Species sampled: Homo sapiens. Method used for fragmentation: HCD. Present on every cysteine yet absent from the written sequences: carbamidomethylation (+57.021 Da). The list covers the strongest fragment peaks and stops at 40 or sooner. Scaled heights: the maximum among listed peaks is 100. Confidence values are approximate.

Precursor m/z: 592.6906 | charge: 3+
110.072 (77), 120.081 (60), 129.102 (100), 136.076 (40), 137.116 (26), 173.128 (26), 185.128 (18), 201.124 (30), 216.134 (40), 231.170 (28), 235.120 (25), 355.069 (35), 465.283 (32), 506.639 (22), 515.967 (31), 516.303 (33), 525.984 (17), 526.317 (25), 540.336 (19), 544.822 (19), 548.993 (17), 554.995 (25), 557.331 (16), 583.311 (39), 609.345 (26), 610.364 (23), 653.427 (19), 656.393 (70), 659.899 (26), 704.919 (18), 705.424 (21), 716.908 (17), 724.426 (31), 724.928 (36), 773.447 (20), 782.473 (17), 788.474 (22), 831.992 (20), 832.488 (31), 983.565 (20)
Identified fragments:
231.170	y2 +VL
465.283	y4 +PH
610.364	y11^2+
659.899	y12^2+ +V
724.426	y13^2+ +E
788.474	y14^2+ +K
525.984	y14^3+
831.992	y15^2+ +S
554.995	y15^3+
201.124	b2 +IS
557.331	b5 +KEV
526.317	b10^2+
656.393	b12^2+ +LF
704.919	b13^2+ +P
773.447	b14^2+ +H
173.128	a2
185.128	internal LA
216.134	internal SK
235.120	internal PH
110.072	immonium H
120.081	immonium F
705.424	b13^2+ isotope
724.928	y13^2+ isotope
832.488	y15^2+ isotope
Leading candidate: ISKEVLAGRPLFPHVL
Match confidence: 99%
Modifications: none; Monoisotopic mass: 1775.0458 Da; Mass error: +2.4 ppm; Source protein: Heterogeneous nuclear ribonucleoprotein U (HNRNPU, Q00839); Organism: Homo sapiens; Observed mass: 1775.050 Da; Order not shown by the fragments: L6-P10, L11-F12, V15-L16